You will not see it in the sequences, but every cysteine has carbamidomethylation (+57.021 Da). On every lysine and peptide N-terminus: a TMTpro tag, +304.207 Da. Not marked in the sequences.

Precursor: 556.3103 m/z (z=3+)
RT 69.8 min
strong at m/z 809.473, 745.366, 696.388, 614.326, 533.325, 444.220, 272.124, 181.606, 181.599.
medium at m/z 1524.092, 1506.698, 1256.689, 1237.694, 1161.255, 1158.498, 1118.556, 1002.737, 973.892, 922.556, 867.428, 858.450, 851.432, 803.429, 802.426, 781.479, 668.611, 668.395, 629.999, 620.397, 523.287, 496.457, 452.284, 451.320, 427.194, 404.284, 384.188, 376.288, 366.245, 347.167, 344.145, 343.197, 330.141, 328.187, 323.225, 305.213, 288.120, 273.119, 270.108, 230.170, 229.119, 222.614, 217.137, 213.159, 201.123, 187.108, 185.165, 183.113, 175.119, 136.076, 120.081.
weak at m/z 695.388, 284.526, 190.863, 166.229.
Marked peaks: b3 at 696.39 | b4 at 809.47 | b2 at 533.33 | y4 at 444.22 | y6 at 614.33 | y7 at 745.37 | y1 at 175.12 | y4-NH3 at 427.19 | imm(Y) at 136.08 | b5 at 922.56 | y8 at 858.45 | a3 at 668.40 | b1 at 404.28 | cleaved tag at 305.21 | internal-PGD at 270.11 | a4 at 781.48 | a1 at 376.29 | y2-NH3 at 273.12 | y4^2+ at 222.61 | y3-NH3 at 330.14 | y3 at 347.17
Best match: VEYLLMGIPGDR
Match probability: 99%
Elemental formula: C69[13C]7H124N16[15N]2O21S | Theoretical neutral mass: 1665.9085 Da | Error: +0.4 ppm | Matched intensity: 58% | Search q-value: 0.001 | Protein: UV excision repair protein RAD23 homolog B (Rad23b, P54728) | Species: Mus musculus | Specificity: one end was not made by the enzyme | Order taken from the database: G7-I8, G10-D11

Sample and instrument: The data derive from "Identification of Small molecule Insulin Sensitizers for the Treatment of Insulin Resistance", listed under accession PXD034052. Source species: Mus musculus. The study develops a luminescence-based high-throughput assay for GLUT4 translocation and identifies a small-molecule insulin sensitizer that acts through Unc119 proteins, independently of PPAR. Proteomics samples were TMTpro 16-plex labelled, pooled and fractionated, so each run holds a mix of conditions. The sample: multiplex: pooled TMTpro-16plex channels of mixed experimental conditions. Protease: trypsin. Precursors were fragmented using HCD; instrument: Orbitrap Eclipse.